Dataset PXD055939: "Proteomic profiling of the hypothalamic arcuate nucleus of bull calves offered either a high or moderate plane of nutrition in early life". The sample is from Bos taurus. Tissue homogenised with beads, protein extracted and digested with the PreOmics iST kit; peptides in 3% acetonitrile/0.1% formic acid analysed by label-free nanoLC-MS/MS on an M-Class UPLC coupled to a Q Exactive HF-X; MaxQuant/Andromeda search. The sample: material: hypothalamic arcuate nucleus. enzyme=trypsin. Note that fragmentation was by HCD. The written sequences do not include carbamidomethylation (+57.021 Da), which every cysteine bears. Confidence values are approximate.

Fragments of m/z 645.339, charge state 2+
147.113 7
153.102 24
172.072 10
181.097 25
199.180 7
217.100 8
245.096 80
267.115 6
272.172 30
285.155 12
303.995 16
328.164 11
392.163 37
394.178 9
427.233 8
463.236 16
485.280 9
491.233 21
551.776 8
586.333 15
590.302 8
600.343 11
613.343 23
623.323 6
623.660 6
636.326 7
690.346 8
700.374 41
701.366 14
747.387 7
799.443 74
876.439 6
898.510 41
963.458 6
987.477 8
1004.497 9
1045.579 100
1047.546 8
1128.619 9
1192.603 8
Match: PM(+15.99)FVVNTNVPR - almost certain, 99%
Mods: oxidation on M2
Theoretical neutral mass: 1288.6598 Da
Matched intensity: 77%
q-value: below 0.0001
From protein: Macrophage migration inhibitory factor (MIF, P80177)
Residues: 2-12
Neutral mass: 1288.663 Da
Assigned peaks:
147.113 7 ?
153.102 24 ?
172.072 10 ?
181.097 25 b2-CH4SO
199.180 7 ?
217.100 8 a2
245.096 80 b2
267.115 6 ?
272.172 30 y2
285.155 12 y5-NH3++
303.995 16 ?
328.164 11 b3-CH4SO
392.163 37 b3
394.178 9 int(M(+15.99)FV)
427.233 8 b4-CH4SO
463.236 16 a4
485.280 9 y4
491.233 21 b4
551.776 8 ?
586.333 15 y5
590.302 8 b5
600.343 11 ?
613.343 23 precursor-CH4SO++
623.323 6 ?
623.660 6 ?
636.326 7 precursor-H2O++
690.346 8 ?
700.374 41 y6
701.366 14 ?
747.387 7 ?
799.443 74 y7
876.439 6 ?
898.510 41 y8
963.458 6 ?
987.477 8 ?
1004.497 9 ?
1045.579 100 y9
1047.546 8 ?
1128.619 9 y10-CH4SO
1192.603 8 ?